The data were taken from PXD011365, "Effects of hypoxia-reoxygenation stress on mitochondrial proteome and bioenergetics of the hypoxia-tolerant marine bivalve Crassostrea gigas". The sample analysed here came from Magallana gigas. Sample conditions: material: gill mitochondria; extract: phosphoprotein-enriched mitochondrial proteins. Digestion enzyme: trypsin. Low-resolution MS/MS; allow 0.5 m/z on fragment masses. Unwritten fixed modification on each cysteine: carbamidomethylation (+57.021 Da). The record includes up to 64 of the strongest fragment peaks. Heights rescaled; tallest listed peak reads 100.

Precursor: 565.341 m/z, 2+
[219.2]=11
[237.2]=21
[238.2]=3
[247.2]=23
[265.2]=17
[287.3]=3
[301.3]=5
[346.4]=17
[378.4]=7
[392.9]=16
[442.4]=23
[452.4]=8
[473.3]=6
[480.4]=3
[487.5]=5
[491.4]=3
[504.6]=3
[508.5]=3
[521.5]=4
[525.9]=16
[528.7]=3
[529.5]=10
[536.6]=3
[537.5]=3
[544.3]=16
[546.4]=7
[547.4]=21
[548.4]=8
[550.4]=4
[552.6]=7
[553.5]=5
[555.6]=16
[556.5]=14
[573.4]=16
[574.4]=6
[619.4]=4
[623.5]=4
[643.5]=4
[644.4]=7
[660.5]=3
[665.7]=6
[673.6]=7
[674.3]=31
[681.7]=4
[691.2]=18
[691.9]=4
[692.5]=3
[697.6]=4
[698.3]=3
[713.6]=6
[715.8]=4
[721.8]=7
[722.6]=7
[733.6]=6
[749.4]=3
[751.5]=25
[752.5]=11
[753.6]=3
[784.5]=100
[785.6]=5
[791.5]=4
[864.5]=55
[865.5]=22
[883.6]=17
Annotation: 219.2: a2, 247.2: b2, 346.4: b3, 392.9: y8(2+), 442.4: y9(2+), 643.5: b6, 784.5: y8, 785.6: b8, 883.6: y9
Call: FVVPLSAALGR
Est. probability: 99%
Matched intensity: 30%
Bonds covered: 4 of 10
Observed mass: 1128.667 Da
Residues the ladder does not order: F1-V2, P4-S6, L9-R11